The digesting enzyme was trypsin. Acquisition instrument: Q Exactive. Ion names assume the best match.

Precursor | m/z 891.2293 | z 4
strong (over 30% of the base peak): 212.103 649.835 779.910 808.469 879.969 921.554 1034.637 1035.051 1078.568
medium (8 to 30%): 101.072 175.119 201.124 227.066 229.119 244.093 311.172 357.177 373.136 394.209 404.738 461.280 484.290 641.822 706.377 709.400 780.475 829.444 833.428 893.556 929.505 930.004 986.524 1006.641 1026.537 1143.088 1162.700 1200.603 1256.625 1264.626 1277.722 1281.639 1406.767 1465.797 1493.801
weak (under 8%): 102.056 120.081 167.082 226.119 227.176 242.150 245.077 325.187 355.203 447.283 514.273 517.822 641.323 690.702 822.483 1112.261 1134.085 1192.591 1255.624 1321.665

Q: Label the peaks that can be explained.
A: y1 175.119, y5 514.273, y8 833.428, y12++ 649.835, y13++ 706.377, y14++ 779.910, y15++ 829.444, y16++ 879.969, y17++ 929.505, y18++ 986.524, y19++ 1035.051, y20++ 1078.568, y21++ 1143.088, y22++ 1200.603, y23++ 1264.626, b2 229.119, b4 484.290, b6 709.400, b6++ 355.203, b7 808.469, b7++ 404.738, b8 921.554, b8++ 461.280, b9 1034.637, b9++ 517.822, b10 1162.700, b11 1277.722, b12 1406.767, b13 1493.801, y12-NH3 1281.639, y12-NH3++ 641.323, y19-NH3++ 1026.537, y21-H2O++ 1134.085, y23-H2O++ 1255.624, a2 201.124, a7 780.475, a8 893.556, a9 1006.641, a13 1465.797, internal-PN 212.103, internal-PQ 226.119, internal-DE-H2O 227.066, internal-LI 227.176, internal-IQ 242.150, internal-QD 244.093, internal-DE 245.077, internal-PNV 311.172, internal-PQV 325.187, internal-IQD 357.177, internal-QDE 373.136, immonium Q 101.072, immonium E 102.056, immonium F 120.081, y17++ isotope 930.004

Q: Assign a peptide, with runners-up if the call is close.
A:
- VEVRPQVLIQDESPNVTVFIPPRDAFTGPGQR	99%